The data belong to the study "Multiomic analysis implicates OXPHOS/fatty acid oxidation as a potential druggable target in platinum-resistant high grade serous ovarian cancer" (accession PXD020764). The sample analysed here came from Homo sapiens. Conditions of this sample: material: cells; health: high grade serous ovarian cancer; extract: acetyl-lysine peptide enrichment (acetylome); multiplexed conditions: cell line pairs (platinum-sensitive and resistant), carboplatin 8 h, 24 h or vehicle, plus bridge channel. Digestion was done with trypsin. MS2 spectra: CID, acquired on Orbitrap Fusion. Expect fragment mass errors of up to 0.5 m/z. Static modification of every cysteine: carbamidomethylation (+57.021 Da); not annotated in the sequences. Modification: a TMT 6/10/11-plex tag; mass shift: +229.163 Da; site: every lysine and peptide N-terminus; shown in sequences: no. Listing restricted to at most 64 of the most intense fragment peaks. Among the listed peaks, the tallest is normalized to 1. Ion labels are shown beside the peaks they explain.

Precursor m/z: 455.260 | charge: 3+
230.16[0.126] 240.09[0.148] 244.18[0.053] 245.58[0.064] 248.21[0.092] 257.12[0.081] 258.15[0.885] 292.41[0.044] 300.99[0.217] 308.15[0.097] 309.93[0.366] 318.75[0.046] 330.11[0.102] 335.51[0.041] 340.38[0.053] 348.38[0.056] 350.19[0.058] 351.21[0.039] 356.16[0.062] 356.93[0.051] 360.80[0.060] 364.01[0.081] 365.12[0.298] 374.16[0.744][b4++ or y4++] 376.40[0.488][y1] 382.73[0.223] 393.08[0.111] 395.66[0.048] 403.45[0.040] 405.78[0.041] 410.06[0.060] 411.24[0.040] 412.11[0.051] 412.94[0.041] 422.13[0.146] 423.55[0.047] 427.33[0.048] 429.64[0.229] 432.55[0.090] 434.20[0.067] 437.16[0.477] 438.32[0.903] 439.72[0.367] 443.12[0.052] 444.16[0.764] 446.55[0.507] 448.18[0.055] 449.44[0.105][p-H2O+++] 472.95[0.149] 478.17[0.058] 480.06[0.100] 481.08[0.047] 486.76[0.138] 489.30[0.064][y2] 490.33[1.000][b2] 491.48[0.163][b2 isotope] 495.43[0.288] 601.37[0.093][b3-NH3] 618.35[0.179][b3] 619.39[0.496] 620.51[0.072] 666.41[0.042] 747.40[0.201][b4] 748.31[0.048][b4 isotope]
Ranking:
1. MEQEQIK | 0.65